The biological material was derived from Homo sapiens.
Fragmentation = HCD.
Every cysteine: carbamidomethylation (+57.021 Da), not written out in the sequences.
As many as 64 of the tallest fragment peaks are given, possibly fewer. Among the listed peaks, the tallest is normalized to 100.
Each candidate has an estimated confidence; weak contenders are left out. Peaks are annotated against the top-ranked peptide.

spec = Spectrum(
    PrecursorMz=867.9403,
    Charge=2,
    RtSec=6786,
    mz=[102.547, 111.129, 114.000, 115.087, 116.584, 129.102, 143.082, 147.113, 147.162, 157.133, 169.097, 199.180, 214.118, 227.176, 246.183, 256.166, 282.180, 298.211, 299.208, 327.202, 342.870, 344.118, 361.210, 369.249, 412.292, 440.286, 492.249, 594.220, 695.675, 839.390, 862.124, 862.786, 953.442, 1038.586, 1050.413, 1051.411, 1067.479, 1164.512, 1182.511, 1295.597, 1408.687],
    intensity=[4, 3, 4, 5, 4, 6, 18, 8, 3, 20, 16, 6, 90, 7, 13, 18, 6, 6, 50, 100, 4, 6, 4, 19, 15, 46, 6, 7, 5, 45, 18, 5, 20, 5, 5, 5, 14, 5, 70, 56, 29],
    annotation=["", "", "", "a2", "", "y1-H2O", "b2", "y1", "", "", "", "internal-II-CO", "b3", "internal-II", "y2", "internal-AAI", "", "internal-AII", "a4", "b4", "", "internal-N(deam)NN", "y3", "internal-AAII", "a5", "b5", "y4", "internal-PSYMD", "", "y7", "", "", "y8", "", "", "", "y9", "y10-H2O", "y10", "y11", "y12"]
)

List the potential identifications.
AAAIILN(deam)NNPSYMDVK (0.98)

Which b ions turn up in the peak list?
b2, b3, b4 and b5.

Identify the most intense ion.
The ion b4 accounts for m/z 327.202: the first 4 residues (AAAI), charge 1+.

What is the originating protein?
Microsomal triglyceride transfer protein large subunit (MTTP, P55157), residues 543 to 558.

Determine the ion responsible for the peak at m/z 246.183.
It is y2 at m/z 246.183: the last 2 residues (VK), charge 1+.